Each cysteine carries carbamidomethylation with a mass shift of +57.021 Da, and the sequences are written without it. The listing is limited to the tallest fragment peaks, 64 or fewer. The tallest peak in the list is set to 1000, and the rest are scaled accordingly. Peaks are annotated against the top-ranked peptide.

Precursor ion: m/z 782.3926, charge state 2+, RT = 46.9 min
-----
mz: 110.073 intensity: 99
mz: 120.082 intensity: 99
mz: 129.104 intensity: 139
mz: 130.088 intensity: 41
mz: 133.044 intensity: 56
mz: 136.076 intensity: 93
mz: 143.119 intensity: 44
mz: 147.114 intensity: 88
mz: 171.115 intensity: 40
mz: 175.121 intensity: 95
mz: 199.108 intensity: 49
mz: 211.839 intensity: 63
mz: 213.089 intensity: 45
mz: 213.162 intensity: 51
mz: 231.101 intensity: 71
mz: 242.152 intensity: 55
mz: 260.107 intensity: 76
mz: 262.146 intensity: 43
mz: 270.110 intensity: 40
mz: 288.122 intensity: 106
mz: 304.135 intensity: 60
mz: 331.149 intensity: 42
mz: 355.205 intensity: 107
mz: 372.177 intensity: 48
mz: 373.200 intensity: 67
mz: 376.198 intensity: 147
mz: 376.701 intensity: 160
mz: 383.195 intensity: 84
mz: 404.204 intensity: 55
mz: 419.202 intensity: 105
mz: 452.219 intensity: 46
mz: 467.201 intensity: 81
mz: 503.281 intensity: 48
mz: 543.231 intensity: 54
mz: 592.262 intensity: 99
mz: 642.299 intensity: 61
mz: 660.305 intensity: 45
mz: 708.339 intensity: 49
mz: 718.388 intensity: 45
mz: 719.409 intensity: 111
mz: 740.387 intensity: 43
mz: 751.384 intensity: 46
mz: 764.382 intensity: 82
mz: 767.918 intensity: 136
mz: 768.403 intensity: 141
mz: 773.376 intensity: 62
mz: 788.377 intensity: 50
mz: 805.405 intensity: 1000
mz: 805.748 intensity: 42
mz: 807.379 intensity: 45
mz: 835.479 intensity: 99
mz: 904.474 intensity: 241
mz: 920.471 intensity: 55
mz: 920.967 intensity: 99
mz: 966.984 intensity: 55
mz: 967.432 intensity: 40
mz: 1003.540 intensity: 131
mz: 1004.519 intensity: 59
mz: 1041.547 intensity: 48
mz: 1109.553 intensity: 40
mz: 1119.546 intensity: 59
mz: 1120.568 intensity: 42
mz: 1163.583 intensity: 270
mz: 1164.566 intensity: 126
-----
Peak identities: 175.121 y1 +R, 708.339 y7, 805.405 y8 +P, 904.474 y9 +V, 1003.540 y10 +V, 1163.583 y11 +C, 231.101 b2 +ET, 288.122 b3 +G, 660.305 b6 +ICV, 788.377 y8-NH3, 213.089 b2-H2O, 270.110 b3-H2O, 383.195 b4-H2O, 543.231 b5-H2O, 642.299 b6-H2O, 773.376 parent-H2O++, 143.119 int GI-CO, 171.115 int GI, 260.107 int CV, 331.149 int GIC, 120.082 imm(F), 133.044 imm(C(cam))
ID: ETGICVVPGSGFGQR, probability 99%
Modifications: only the fixed ones
Formula: C66H106N20O22S
Theoretical neutral mass: 1562.7511 Da
Precursor error: +12.5 ppm
Intensity explained: 47%
Measured neutral mass: 1562.771 Da
Peptide ends: one end was not made by the enzyme
Residues the ladder does not order: E1-T2, G9-Q14

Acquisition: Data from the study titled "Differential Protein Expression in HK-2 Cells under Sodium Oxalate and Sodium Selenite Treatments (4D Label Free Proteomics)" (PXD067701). Sample species: Homo sapiens. Conditions of this sample: strain: HK-2; material: cells; treatment: sodium oxalate. Digestion: trypsin. Recorded with HCD fragmentation (instrument: Q Exactive).